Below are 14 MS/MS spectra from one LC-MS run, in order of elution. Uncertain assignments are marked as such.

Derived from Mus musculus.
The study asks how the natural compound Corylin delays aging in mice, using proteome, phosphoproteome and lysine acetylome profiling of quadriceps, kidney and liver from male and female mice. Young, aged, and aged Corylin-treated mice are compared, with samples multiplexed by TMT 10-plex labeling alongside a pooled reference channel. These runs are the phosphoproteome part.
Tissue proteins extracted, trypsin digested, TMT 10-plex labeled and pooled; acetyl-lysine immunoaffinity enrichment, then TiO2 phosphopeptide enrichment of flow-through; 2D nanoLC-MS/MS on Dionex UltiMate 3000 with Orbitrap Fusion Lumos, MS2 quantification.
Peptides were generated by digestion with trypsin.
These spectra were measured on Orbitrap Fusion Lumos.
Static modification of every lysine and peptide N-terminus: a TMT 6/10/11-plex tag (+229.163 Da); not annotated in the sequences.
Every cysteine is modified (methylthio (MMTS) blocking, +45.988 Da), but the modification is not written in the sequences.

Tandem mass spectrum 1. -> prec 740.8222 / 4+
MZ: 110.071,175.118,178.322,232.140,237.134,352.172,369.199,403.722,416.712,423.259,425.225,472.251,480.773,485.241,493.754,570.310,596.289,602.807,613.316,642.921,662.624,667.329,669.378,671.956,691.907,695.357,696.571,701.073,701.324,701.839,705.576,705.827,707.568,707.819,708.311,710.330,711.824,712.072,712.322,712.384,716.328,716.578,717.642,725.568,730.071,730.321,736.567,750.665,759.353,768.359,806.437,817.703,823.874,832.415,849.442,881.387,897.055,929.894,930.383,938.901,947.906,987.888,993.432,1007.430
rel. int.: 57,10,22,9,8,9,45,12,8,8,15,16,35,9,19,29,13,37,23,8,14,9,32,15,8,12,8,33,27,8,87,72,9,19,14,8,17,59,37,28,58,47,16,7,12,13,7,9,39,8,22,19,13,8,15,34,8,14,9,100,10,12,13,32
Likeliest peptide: KEEDEDES(ph)DEDDHHVSRHGR as its M+1 isotope (prob. 0.95)
Modified residues: phosphorylation on S8
Measured neutral mass: 2959.260 Da (M+1 peak)
Fragment matches:
m/z 938.90: b12-H3PO4(2+)
m/z 110.07: immonium H
m/z 369.20: y3
m/z 759.35: b9-H3PO4(2+)
m/z 602.81: b6(2+)
m/z 480.77: b4(2+)
m/z 881.39: b11-H3PO4(2+)
m/z 1007.43: b13-H3PO4(2+)
m/z 823.87: b10-H3PO4(2+)
m/z 730.32: y12(2+)
m/z 987.89: b12(2+)
m/z 175.12: y1
m/z 352.17: y3-NH3
m/z 232.14: y2
m/z 667.33: b7(2+)
m/z 930.38: b11(2+)
m/z 423.26: b3(2+)
m/z 701.84: b8-H3PO4(2+)

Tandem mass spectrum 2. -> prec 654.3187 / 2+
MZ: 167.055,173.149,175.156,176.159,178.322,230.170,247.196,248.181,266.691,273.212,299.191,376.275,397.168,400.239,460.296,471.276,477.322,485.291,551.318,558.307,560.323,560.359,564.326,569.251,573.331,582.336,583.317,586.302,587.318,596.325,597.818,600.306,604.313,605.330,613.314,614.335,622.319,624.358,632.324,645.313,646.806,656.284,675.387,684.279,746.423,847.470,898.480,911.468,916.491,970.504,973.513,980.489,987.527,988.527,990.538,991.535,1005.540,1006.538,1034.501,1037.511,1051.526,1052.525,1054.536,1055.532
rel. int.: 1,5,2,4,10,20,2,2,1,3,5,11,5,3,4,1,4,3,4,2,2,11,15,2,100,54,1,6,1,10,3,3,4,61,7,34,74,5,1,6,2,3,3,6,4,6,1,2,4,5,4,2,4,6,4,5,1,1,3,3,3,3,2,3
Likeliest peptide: S(ph)TADM(ox)TK (prob. 0.90)
Modified residues: phosphorylation on S1 and oxidation on M5
Measured neutral mass: 1306.623 Da
Fragment matches:
m/z 622.32: precursor-CH4SO(2+)
m/z 605.33: precursor-H3PO4(2+)
m/z 230.17: tag ion
m/z 560.36: y3-CH4SO
m/z 376.28: y1
m/z 684.28: b4
m/z 645.31: precursor-H2O(2+)
m/z 586.30: b4-H3PO4
m/z 847.47: y6-CH4SO
m/z 624.36: y3
m/z 397.17: b1
m/z 477.32: y2
m/z 460.30: y2-NH3
m/z 746.42: y5-CH4SO
m/z 675.39: y4-CH4SO
m/z 400.24: b2-H3PO4
m/z 656.28: a4
m/z 911.47: y6
m/z 569.25: b3
m/z 471.28: b3-H3PO4

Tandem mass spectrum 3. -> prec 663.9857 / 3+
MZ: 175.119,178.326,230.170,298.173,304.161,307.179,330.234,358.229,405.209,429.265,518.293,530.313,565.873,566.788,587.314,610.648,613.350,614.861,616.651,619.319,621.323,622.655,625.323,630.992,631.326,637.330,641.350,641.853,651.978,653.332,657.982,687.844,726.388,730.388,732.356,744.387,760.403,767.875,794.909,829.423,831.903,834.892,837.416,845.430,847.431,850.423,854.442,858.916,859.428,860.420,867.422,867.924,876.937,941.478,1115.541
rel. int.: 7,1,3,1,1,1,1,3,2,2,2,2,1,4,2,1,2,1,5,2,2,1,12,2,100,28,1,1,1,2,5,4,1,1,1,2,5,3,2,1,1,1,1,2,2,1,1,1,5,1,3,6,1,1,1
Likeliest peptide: QATTQ(deam)SSS(ph)QRSLTER (prob. 0.90)
Modified residues: deamidation on Q5 and phosphorylation on S8
Measured neutral mass: 1988.935 Da
Fragment matches:
m/z 631.33: precursor-H3PO4(3+)
m/z 175.12: y1
m/z 859.43: b14-H3PO4(2+)
m/z 657.98: precursor-H2O(3+)
m/z 760.40: b5
m/z 687.84: b11-H3PO4(2+)
m/z 566.79: y10-H3PO4(2+)
m/z 230.17: tag ion
m/z 358.23: b1
m/z 767.88: y14-H3PO4(2+)
m/z 587.31: y5-H2O
m/z 530.31: b3
m/z 518.29: y4
m/z 429.27: b2
m/z 405.21: y3
m/z 794.91: b13-H3PO4(2+)
m/z 847.43: b6
m/z 613.35: b4-H2O
m/z 834.89: b13-H2O(2+)
m/z 304.16: y2
m/z 829.42: b6-H2O
m/z 732.36: y13-H3PO4(2+)
m/z 330.23: a1

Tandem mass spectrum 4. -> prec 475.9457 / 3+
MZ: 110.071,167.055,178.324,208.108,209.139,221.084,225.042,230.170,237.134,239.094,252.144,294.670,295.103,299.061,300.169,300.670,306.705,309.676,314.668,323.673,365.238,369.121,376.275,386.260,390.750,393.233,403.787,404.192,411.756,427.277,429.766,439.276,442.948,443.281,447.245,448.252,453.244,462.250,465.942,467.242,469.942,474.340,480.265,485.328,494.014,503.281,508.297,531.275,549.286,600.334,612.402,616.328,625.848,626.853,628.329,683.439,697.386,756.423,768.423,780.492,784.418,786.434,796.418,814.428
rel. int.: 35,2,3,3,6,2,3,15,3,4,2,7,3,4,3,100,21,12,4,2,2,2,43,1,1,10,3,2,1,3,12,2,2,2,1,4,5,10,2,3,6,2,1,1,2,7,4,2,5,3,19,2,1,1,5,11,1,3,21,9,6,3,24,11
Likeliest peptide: YSS(-h2o)PPAHVK (prob. 0.75); alternatively YS(-h2o)SPPAHVK (prob. 0.10)
Measured neutral mass: 1424.815 Da
Fragment matches under the best match:
m/z 376.28: y1
m/z 110.07: immonium H
m/z 796.42: b6-H2O
m/z 306.71: y3(2+)
m/z 612.40: y3
m/z 230.17: tag ion
m/z 814.43: b6
m/z 683.44: y4
m/z 393.23: b1
m/z 462.25: b2-H2O
m/z 780.49: y5
m/z 469.94: precursor-H2O(3+)
m/z 209.14: internal HV-CO
m/z 628.33: b4-H2O
m/z 549.29: b3
m/z 508.30: y8-H2O(2+)
m/z 237.13: internal HV
m/z 467.24: b7-H2O(2+)
m/z 786.43: a6
m/z 365.24: a1
m/z 531.28: b3-H2O
m/z 439.28: y6(2+)
m/z 480.27: b2
m/z 390.75: y5(2+)

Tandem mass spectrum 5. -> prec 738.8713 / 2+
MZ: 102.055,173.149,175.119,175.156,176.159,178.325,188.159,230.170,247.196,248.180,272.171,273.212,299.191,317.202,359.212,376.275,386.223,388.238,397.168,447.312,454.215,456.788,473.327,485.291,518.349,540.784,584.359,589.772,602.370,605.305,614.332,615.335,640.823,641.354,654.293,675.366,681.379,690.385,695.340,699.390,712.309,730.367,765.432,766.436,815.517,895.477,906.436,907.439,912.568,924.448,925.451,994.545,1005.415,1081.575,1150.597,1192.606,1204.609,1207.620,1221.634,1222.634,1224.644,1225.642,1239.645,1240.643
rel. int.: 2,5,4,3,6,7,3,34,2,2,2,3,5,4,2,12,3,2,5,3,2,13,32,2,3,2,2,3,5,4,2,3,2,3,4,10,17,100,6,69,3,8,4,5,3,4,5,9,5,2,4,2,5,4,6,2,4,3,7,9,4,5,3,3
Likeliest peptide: S(ph)SVEYEPK (prob. 0.85); alternatively SS(ph)VEYEPK (prob. 0.15)
Modified residues: phosphorylation on S1
Measured neutral mass: 1475.728 Da
Fragment matches under the best match:
m/z 230.17: tag ion
m/z 473.33: y2
m/z 376.28: y1
m/z 397.17: b1
m/z 906.44: b6-H3PO4
m/z 602.37: y3
m/z 765.43: y4
m/z 386.22: b2-H3PO4
m/z 712.31: b4
m/z 485.29: b3-H3PO4
m/z 584.36: y3-H2O
m/z 614.33: b4-H3PO4
m/z 102.06: immonium E

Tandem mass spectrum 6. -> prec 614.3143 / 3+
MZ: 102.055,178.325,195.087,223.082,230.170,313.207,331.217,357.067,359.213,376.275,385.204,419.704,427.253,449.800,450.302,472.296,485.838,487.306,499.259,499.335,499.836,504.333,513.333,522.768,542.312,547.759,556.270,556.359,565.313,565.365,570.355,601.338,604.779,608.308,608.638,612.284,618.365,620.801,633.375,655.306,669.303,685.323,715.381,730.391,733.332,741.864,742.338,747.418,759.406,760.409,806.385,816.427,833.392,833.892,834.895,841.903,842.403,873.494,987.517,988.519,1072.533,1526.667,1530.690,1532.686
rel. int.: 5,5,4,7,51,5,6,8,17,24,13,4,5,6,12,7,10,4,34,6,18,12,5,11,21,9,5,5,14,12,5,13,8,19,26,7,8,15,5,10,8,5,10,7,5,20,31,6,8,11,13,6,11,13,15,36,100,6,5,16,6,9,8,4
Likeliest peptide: ELENEVENEQK with a sodium ion in place of a proton (+21.982 Da); the site is not settled (prob. 0.90)
Measured neutral mass: 1839.921 Da
Fragment matches:
m/z 230.17: tag ion
m/z 499.26: y6(2+)
m/z 608.64: precursor-NH3(3+)
m/z 376.28: y1
m/z 741.86: y10(2+)
m/z 608.31: precursor-H2O(3+)
m/z 359.21: b1
m/z 620.80: y8(2+)
m/z 601.34: b3
m/z 504.33: y2
m/z 715.38: b4
m/z 730.39: y4-NH3
m/z 472.30: b2
m/z 612.28: y8-NH3(2+)
m/z 331.22: a1
m/z 747.42: y4
m/z 102.06: immonium E
m/z 685.32: y9(2+)
m/z 633.38: y3
m/z 487.31: y2-NH3

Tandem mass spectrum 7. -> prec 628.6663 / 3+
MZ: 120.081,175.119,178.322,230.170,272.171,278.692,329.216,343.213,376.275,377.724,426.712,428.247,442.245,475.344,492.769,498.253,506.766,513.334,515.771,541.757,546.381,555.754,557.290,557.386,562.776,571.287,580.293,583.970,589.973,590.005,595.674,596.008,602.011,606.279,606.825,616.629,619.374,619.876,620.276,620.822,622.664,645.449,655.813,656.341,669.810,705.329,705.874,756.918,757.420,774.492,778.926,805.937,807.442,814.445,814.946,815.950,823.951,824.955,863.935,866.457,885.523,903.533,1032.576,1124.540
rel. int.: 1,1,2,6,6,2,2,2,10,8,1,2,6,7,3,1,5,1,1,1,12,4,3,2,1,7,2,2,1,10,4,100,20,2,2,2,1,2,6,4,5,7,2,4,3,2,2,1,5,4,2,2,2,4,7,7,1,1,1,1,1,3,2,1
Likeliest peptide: LGRES(ph)EEEVAVK (prob. 0.99)
Modified residues: phosphorylation on S5
Measured neutral mass: 1882.977 Da
Fragment matches:
m/z 596.01: precursor-H3PO4(3+)
m/z 546.38: y3
m/z 376.28: y1
m/z 377.72: b5-H3PO4(2+)
m/z 645.45: y4
m/z 571.29: b8-H3PO4(2+)
m/z 475.34: y2
m/z 442.25: b6-H3PO4(2+)
m/z 230.17: tag ion
m/z 620.28: b8(2+)
m/z 622.66: precursor-H2O(3+)
m/z 506.77: b7-H3PO4(2+)
m/z 656.34: b10-H3PO4(2+)
m/z 555.75: b7(2+)
m/z 774.49: y5
m/z 620.82: b9-H3PO4(2+)
m/z 669.81: b9(2+)
m/z 903.53: y6
m/z 343.21: b4(2+)
m/z 1032.58: y7
m/z 278.69: b3(2+)
m/z 705.33: b10(2+)
m/z 705.87: b11-H3PO4(2+)
m/z 655.81: y9-H2O(2+)
m/z 426.71: b5(2+)
m/z 885.52: y6-H2O

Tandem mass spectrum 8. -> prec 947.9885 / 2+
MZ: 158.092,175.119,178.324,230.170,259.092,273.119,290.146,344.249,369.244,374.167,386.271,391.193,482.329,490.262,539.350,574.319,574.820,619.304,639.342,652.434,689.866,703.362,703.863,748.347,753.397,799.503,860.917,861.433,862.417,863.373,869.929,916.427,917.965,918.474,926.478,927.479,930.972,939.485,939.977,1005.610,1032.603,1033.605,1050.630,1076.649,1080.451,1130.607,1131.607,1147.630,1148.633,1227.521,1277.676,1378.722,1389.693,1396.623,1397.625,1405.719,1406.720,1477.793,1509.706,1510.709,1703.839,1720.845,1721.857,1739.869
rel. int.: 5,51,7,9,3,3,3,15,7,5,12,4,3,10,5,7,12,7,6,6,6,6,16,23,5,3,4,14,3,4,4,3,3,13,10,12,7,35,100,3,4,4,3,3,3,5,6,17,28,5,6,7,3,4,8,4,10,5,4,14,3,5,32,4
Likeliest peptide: RIGIFSEN(deam)EEVTDR (prob. 0.99)
Modified residues: deamidation on N8
Measured neutral mass: 1893.962 Da
Fragment matches:
m/z 175.12: y1
m/z 748.35: y6
m/z 1147.63: b8
m/z 386.27: b1
m/z 490.26: y4
m/z 230.17: tag ion
m/z 574.32: b8(2+)
m/z 619.30: y5
m/z 1131.61: b8-NH3+i
m/z 652.43: b4-NH3
m/z 703.36: b10(2+)
m/z 1130.61: b8-NH3
m/z 1720.85: b13
m/z 374.17: y3-NH3
m/z 539.35: b3-NH3
m/z 158.09: y1-NH3
m/z 1405.72: b10
m/z 1033.61: b7+i
m/z 391.19: y3
m/z 1396.62: y12
m/z 1509.71: y13
m/z 863.37: y7
m/z 1032.60: b7
m/z 273.12: y2-NH3
m/z 799.50: b5-NH3
m/z 482.33: b2-NH3
m/z 290.15: y2
m/z 1703.84: b13-NH3

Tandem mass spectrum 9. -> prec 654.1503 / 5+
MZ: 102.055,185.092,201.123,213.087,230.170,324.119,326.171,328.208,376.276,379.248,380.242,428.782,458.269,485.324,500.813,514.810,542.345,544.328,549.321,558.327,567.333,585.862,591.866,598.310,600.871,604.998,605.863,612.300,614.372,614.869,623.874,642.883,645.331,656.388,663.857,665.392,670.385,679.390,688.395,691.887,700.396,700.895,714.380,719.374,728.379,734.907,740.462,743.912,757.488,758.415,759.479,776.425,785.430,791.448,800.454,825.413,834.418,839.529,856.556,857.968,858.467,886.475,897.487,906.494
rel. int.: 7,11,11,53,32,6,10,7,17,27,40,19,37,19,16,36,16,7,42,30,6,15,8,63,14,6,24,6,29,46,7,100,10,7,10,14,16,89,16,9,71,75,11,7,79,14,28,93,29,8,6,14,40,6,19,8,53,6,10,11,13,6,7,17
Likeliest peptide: GKDSS(ph)ISLEPDLSN(deam)GGSNIVPQRK (prob. 0.90)
Modified residues: phosphorylation on S5 and deamidation on N14
Measured neutral mass: 3265.715 Da
Fragment matches:
m/z 642.88: y10(2+)
m/z 743.91: y12(2+)
m/z 679.39: b9-H3PO4(2+)
m/z 728.38: b9(2+)
m/z 700.90: y11(2+)+i
m/z 700.40: y11(2+)
m/z 598.31: b7-H2O(2+)
m/z 834.42: b11(2+)
m/z 213.09: internal PD
m/z 614.87: b8-H3PO4(2+)
m/z 785.43: b11-H3PO4(2+)
m/z 380.24: b3(2+)
m/z 458.27: b5-H3PO4(2+)
m/z 514.81: b6-H3PO4(2+)
m/z 230.17: tag ion
m/z 558.33: b7-H3PO4(2+)
m/z 757.49: y4
m/z 614.37: y9(2+)
m/z 740.46: y4-NH3
m/z 379.25: y4(2+)
m/z 605.86: y9-NH3(2+)
m/z 485.32: y6(2+)
m/z 800.45: y13(2+)
m/z 428.78: y5(2+)
m/z 906.49: y15(2+)
m/z 376.28: y1
m/z 542.35: y7(2+)
m/z 585.86: y8(2+)
m/z 734.91: y12-H2O(2+)
m/z 858.47: y14(2+)+i
m/z 714.38: y18(3+)
m/z 857.97: y14(2+)
m/z 185.09: internal PD-CO
m/z 201.12: internal IS
m/z 663.86: b8(2+)
m/z 326.17: internal PDL
m/z 856.56: y5
m/z 691.89: y11-NH3(2+)
m/z 825.41: b11-H2O(2+)
m/z 719.37: b9-H2O(2+)
m/z 897.49: y15-H2O(2+)
m/z 102.06: immonium E
m/z 839.53: y5-NH3
m/z 759.48: b3
m/z 791.45: y13-H2O(2+)

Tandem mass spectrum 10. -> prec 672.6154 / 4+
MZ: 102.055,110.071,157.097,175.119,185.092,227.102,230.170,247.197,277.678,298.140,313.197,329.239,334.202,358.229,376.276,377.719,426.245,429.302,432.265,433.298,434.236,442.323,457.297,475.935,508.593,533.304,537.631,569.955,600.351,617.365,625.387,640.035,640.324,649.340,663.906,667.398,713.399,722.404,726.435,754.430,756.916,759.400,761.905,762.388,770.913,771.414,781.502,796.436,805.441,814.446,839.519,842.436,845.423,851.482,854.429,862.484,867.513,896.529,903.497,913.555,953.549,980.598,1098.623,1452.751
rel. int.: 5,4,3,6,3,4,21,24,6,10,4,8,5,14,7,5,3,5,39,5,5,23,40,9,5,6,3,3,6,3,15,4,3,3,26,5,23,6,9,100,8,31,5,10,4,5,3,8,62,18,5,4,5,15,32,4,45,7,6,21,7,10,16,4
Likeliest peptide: QVPAEILPSPQ(deam)KT(ph)PEVTASR (prob. 0.90)
Modified residues: deamidation on Q11 and phosphorylation on T13
Measured neutral mass: 2686.432 Da
Fragment matches:
m/z 754.43: b5
m/z 805.44: y13-H3PO4(2+)
m/z 867.51: b6
m/z 457.30: b2
m/z 854.43: y13(2+)
m/z 759.40: y7
m/z 713.40: y11-H3PO4(2+)
m/z 230.17: tag ion
m/z 625.39: b4
m/z 358.23: b1
m/z 762.39: y11(2+)
m/z 980.60: b7
m/z 298.14: internal PAE
m/z 726.44: a5
m/z 756.92: y12-H3PO4(2+)
m/z 533.30: y5
m/z 175.12: y1
m/z 600.35: y9-H3PO4(2+)
m/z 845.42: y13-H2O(2+)
m/z 102.06: immonium E
m/z 434.24: y4
m/z 508.59: y11(3+)
m/z 429.30: a2
m/z 839.52: a6
m/z 227.10: internal PQ(deam)
m/z 842.44: y8-H3PO4
m/z 649.34: y9(2+)
m/z 569.96: y13(3+)
m/z 185.09: internal PS
m/z 157.10: internal PS-CO

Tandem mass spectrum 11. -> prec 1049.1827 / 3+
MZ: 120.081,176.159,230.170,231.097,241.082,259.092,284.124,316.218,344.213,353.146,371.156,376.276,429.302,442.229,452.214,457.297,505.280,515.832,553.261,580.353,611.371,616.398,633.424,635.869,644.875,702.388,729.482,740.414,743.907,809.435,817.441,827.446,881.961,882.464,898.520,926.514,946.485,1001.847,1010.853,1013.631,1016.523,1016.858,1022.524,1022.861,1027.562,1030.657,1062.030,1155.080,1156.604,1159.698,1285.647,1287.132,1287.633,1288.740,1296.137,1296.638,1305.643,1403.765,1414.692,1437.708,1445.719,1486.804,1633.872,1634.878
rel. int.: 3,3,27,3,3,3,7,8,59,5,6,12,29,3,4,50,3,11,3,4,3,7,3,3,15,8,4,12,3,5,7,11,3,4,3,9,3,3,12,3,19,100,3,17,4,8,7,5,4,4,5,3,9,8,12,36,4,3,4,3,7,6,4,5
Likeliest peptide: NIPGESVTEEQ(deam)FT(ph)DEEGNLITRK (prob. 0.90)
Modified residues: deamidation on Q11 and phosphorylation on T13
Measured neutral mass: 3144.526 Da
Fragment matches:
m/z 344.21: b1
m/z 457.30: b2
m/z 429.30: a2
m/z 230.17: tag ion
m/z 1016.52: precursor-H3PO4(3+)
m/z 644.88: y9(2+)
m/z 1296.14: y21-H3PO4(2+)
m/z 740.41: b5
m/z 376.28: y1
m/z 827.45: b6
m/z 515.83: y7(2+)
m/z 926.51: b7
m/z 1030.66: y7
m/z 1288.74: y9
m/z 316.22: a1
m/z 702.39: y10(2+)
m/z 616.40: y3-NH3
m/z 817.44: y12-H3PO4(2+)
m/z 284.12: internal PGE
m/z 1486.80: y11-H3PO4
m/z 371.16: internal PGES
m/z 809.44: b6-H2O
m/z 1285.65: b10
m/z 1634.88: y12-H3PO4+i
m/z 1027.56: b8
m/z 1414.69: b11
m/z 729.48: y4-NH3
m/z 580.35: y8(2+)
m/z 1156.60: b9
m/z 882.46: y13-H3PO4(2+)+i
m/z 1633.87: y12-H3PO4
m/z 1159.70: y8
m/z 946.49: y14-H3PO4(2+)
m/z 231.10: internal TE
m/z 633.42: y3
m/z 259.09: internal EE
m/z 743.91: y11-H3PO4(2+)
m/z 1403.77: y10
m/z 881.96: y13-H3PO4(2+)
m/z 611.37: b4
m/z 120.08: immonium F
m/z 1013.63: y7-NH3
m/z 898.52: a7
m/z 241.08: internal EE-H2O
m/z 635.87: y9-H2O(2+)

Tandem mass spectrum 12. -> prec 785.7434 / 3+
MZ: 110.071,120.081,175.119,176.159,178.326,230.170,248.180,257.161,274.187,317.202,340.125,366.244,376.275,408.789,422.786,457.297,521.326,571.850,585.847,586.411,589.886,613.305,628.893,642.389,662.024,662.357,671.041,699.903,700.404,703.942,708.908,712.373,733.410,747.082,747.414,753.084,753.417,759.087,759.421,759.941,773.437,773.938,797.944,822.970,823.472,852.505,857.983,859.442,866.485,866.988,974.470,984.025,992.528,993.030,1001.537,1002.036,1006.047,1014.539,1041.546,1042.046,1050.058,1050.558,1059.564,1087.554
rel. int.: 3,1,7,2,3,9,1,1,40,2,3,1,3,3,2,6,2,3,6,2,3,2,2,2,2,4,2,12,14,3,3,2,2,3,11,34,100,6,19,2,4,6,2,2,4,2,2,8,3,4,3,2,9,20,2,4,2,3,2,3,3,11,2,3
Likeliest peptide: SGKLS(ph)QELDFVSHNVR as its M+1 isotope (prob. 0.99)
Modified residues: phosphorylation on S5
Measured neutral mass: 2354.208 Da (M+1 peak)
Fragment matches:
m/z 274.19: y2
m/z 700.40: b9-H3PO4(2+)+i
m/z 699.90: b9-H3PO4(2+)
m/z 230.17: tag ion
m/z 175.12: y1
m/z 457.30: b5-H3PO4(2+)
m/z 585.85: b7-H3PO4(2+)
m/z 773.94: b10-H3PO4(2+)+i
m/z 773.44: b10-H3PO4(2+)
m/z 823.47: b11-H3PO4(2+)+i
m/z 866.99: b12-H3PO4(2+)+i
m/z 110.07: immonium H
m/z 866.49: b12-H3PO4(2+)
m/z 822.97: b11-H3PO4(2+)
m/z 317.20: b1
m/z 642.39: b8-H3PO4(2+)
m/z 422.79: b4(2+)
m/z 521.33: b6-H3PO4(2+)
m/z 120.08: immonium F
m/z 366.24: b3(2+)
m/z 257.16: y2-NH3

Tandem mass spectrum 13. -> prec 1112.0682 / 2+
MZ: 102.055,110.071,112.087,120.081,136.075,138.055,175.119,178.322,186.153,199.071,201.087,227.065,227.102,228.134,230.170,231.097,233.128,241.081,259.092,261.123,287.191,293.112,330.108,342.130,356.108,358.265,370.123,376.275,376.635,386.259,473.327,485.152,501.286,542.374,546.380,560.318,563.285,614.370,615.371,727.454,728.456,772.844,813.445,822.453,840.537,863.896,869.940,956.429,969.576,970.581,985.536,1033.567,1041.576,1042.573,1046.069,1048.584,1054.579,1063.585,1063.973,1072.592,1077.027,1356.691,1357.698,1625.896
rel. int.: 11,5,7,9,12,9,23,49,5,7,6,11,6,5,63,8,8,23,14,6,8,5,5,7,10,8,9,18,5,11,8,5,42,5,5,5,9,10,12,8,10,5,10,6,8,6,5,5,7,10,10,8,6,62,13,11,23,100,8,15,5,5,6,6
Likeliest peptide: GVDLLLEGVQGESS(ph)PTRR as its M+1 isotope (prob. 0.35); alternatively GVDLLLEGVQGESSPT(ph)RR as its M+1 isotope (prob. 0.35); alternatively GVDLLLEGVQGES(ph)SPTRR as its M+1 isotope (prob. 0.15)
Measured neutral mass: 2222.122 Da (M+1 peak)
Fragment matches under the best match:
m/z 230.17: tag ion
m/z 501.29: b3
m/z 175.12: y1
m/z 615.37: b4+i
m/z 386.26: b2
m/z 102.06: immonium E
m/z 728.46: b5+i
m/z 614.37: b4
m/z 970.58: b7+i
m/z 840.54: b6
m/z 727.45: b5
m/z 287.19: b1
m/z 358.27: a2
m/z 112.09: immonium R-NH3
m/z 969.58: b7

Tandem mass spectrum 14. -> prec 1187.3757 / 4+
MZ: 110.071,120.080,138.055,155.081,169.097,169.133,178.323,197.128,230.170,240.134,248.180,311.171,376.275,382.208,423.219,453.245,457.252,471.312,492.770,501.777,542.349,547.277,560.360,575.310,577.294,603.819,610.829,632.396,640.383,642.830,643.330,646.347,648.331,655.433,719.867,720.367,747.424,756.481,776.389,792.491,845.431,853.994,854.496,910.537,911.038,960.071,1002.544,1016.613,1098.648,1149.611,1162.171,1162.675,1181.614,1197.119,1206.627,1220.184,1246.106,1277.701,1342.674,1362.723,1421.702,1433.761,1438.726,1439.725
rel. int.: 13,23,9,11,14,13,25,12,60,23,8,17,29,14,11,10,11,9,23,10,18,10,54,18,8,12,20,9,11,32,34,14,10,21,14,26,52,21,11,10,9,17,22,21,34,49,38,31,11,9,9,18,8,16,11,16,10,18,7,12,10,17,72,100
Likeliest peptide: LQAIHLEGEKEIVIYQ(deam)DDLEGDVQIPGPPTNVQASEVSR (prob. 0.45); alternatively LQAIHLEGEKEIVIYQDDLEGDVQIPGPPTNVQASEVSR as its M+1 isotope (prob. 0.30)
Measured neutral mass: 4745.474 Da
Fragment matches under the best match:
m/z 1439.73: y14+i
m/z 1438.73: y14
m/z 230.17: tag ion
m/z 960.07: b13(2+)
m/z 911.04: b12(2+)+i
m/z 643.33: y12(2+)+i
m/z 642.83: y12(2+)
m/z 1016.61: b14(2+)
m/z 854.50: b11(2+)+i
m/z 910.54: b12(2+)
m/z 655.43: b4
m/z 542.35: b3
m/z 1162.68: b16(2+)
m/z 1277.70: b18(2+)
m/z 853.99: b11(2+)
m/z 1220.18: b17(2+)
m/z 719.87: y14(2+)
m/z 110.07: immonium H
m/z 640.38: b13(3+)
m/z 776.39: y7
m/z 792.49: b5
m/z 648.33: y6
m/z 1421.70: y14-NH3
m/z 471.31: b2
m/z 577.29: y5